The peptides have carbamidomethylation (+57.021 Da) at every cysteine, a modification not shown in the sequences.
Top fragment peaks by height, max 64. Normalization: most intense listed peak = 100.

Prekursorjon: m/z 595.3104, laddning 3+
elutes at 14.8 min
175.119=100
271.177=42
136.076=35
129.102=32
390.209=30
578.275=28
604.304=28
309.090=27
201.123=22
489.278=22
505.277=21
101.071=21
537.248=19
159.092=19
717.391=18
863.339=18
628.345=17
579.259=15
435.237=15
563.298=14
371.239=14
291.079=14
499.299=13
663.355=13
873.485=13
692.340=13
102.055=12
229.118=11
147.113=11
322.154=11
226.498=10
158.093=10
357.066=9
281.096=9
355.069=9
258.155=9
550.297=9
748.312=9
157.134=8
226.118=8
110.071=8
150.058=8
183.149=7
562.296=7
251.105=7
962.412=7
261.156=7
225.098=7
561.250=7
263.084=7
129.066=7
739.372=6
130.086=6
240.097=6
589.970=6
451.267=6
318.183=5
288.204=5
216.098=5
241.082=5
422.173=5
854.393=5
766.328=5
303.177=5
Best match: WDDHTKKPLSMALNK [medium]
Measured neutral mass: 1782.909 Da
Interpreted peaks: 147.11: y1 | 261.16: y2 | 663.36: y6 | 873.49: y8 | 129.10: y1-H2O | 130.09: y1-NH3 | 766.33: b6-NH3 | 110.07: immonium H | 159.09: immonium W

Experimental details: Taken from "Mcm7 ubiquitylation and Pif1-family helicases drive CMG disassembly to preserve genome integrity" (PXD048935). Sample origin: Saccharomyces cerevisiae. Sample conditions: strain: W303 background; material: cell extract immunoprecipitate; time: mid S-phase; extract: IgG immunoprecipitation, gel lane cut into 40 slices. Cleavage enzyme: trypsin. MS instrument: Orbitrap Exploris 480.